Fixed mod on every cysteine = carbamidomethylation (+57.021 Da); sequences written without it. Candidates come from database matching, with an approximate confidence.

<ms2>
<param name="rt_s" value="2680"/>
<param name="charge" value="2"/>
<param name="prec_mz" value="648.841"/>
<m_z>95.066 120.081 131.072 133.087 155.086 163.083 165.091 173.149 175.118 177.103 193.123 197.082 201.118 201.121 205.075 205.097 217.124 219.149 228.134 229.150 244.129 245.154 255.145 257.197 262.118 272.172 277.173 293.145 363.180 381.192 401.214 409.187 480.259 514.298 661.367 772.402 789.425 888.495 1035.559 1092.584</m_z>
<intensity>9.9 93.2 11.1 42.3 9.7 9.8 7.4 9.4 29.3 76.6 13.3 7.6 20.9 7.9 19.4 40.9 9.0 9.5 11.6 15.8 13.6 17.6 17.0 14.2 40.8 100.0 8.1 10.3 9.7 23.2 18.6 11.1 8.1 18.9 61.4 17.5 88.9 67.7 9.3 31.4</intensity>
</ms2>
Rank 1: GFGFVQFLEPR (prob. 0.99)
Modified residues: none
Matched intensity: 73%
Stretches of unproven order: G1-F2
Assignments:
175.12  y1
272.17  y2
401.21  y3
514.30  y4
661.37  y5
789.43  y6
888.50  y7
1035.56  y8
1092.58  y9
205.10  b2
262.12  b3
409.19  b4
255.15  y2-NH3
772.40  y6-NH3
177.10  a2
381.19  a4
228.13  int VQ
120.08  imm F

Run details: The study examines the role of acylamino acid-releasing enzymes (AARE), proteases acting on oxidized proteins, in plant ageing in the moss Physcomitrella and in Arabidopsis. Proteomics here covers immunoprecipitations of Citrine-tagged PpAARE isoforms from Physcomitrella protonema to identify the tagged protein and its interaction partners, including other AARE isoforms. Enzyme: trypsin. Run on Q Exactive.